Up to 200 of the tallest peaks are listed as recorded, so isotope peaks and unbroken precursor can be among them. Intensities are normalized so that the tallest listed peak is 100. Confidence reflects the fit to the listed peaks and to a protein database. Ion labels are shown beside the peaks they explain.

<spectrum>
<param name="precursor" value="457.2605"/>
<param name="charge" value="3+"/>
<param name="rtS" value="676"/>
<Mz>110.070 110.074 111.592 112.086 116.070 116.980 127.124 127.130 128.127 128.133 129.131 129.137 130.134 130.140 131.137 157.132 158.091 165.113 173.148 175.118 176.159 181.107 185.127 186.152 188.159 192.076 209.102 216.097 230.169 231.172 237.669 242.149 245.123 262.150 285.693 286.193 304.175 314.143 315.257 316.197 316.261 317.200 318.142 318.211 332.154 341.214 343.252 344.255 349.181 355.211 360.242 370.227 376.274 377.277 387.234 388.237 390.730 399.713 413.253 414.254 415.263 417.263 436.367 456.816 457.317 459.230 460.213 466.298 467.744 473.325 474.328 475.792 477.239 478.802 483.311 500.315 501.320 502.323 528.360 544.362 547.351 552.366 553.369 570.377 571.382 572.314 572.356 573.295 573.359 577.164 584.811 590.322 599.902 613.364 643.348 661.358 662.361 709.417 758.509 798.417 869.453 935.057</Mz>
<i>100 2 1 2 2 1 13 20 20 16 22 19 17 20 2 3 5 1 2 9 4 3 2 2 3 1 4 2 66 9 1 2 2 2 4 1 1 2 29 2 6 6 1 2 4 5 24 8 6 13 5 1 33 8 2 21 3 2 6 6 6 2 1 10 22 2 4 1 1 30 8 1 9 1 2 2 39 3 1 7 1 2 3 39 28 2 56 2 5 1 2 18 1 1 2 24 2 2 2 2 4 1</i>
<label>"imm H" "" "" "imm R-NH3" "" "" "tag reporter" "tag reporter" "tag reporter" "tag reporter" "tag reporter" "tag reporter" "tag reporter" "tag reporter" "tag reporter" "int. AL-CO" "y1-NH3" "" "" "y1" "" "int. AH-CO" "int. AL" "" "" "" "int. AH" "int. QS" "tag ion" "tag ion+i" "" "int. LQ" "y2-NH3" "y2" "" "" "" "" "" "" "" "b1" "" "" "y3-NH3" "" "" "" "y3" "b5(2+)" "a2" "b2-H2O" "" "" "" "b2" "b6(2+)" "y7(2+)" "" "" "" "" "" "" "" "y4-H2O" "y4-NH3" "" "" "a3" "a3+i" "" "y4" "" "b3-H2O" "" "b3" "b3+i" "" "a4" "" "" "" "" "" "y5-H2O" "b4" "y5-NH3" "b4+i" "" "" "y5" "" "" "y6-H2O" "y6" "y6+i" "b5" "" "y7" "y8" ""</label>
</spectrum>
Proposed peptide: [TMT6plex]-SALAHALQSSR
Reliability: 0.99
Mods: a TMT 6/10/11-plex tag on the N-terminus
Chemical formula: C55[13C]4H101N18[15N]O18
Monoisotopic mass: 1368.7677 Da
Mass error: -5.8 ppm
Share of listed intensity explained: 69%
Cleavages seen: 10 of 10
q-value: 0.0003
Neutral mass: 1368.760 Da
Stretches of unproven order: none

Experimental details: Peptides were generated by digestion with trypsin. Fragmentation used: HCD.